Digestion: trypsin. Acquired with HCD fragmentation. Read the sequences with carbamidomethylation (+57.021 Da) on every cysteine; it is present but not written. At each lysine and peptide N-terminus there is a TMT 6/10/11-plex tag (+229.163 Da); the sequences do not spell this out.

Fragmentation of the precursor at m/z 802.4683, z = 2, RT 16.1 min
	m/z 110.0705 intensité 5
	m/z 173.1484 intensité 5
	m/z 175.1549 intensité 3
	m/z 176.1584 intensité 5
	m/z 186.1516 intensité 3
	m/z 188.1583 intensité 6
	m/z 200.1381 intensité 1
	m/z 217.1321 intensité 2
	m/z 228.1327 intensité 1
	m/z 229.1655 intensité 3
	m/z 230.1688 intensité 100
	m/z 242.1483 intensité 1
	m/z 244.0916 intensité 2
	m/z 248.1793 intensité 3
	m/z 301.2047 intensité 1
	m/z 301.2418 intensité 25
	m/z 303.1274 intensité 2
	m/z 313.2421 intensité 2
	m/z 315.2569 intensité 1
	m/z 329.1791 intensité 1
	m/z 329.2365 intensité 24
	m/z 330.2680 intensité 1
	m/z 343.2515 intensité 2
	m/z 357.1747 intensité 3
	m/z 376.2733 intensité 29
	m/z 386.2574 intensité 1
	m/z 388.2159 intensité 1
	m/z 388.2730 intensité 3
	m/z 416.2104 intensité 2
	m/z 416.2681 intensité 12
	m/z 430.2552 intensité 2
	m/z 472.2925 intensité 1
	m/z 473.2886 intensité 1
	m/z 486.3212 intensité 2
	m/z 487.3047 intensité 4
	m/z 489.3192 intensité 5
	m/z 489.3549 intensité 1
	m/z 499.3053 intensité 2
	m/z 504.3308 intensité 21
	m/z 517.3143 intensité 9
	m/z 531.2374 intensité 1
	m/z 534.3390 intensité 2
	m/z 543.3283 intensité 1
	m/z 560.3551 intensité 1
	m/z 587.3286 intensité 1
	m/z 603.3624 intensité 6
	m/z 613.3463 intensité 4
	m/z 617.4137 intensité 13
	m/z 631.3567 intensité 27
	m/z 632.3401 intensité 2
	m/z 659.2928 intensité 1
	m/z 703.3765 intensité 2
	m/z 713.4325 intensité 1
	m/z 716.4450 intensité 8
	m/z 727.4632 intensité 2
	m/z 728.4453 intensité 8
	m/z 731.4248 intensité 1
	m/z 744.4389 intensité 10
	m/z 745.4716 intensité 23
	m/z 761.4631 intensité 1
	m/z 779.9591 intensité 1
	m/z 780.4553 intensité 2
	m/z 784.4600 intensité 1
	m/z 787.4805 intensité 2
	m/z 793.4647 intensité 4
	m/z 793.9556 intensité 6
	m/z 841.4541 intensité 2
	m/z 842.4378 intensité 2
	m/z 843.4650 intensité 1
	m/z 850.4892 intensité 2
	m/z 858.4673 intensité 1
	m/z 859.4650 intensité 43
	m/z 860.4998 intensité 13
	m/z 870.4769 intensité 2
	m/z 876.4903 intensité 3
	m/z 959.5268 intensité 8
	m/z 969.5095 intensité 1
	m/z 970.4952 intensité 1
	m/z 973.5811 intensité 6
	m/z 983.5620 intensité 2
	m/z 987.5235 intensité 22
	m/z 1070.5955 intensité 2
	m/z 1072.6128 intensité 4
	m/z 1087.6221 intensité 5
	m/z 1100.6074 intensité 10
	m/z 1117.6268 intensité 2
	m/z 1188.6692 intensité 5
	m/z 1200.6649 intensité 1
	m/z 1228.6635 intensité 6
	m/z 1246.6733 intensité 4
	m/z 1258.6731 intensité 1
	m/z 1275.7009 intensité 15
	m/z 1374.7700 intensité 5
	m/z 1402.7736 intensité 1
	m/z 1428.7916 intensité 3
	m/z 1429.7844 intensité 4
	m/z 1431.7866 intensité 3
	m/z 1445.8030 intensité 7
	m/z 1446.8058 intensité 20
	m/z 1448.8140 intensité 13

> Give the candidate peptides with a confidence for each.
VSTNIDQLQK (99%)

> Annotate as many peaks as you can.
ion	m/z
internal NI-CO	200.1381
internal NI	228.1327
intact tag	230.1688
internal QL	242.1483
internal DQ	244.0916
a1+	301.2418
internal STN	303.1274
internal TNI	329.1791
b1+	329.2365
internal IDQ	357.1747
y1+	376.2733
a2+	388.2730
internal STNI	416.2104
b2+	416.2681
y2-H2O+	486.3212
y2-NH3+	487.3047
a3+	489.3192
b3-H2O+	499.3053
y2+	504.3308
b3+	517.3143
a4+	603.3624
b4-H2O+	613.3463
y3+	617.4137
b4+	631.3567
a5+	716.4450
y4-H2O+	727.4632
y4-NH3+	728.4453
b5+	744.4389
y4+	745.4716
p-H2O++	793.4647
p-NH3++	793.9556
b6-H2O+	841.4541
b6-NH3+	842.4378
y5-NH3+	843.4650
b6+	859.4650
y5+	860.4998
a7+	959.5268
b7-H2O+	969.5095
b7-NH3+	970.4952
y6+	973.5811
b7+	987.5235
y7-NH3+	1070.5955
a8+	1072.6128
y7+	1087.6221
b8+	1100.6074
y8+	1188.6692
a9+	1200.6649
b9+	1228.6635
y9-NH3+	1258.6731
y9+	1275.7009

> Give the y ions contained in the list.
y1, y2, y3, y4, y5, y6, y7, y8 and y9.

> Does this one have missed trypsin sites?
Zero.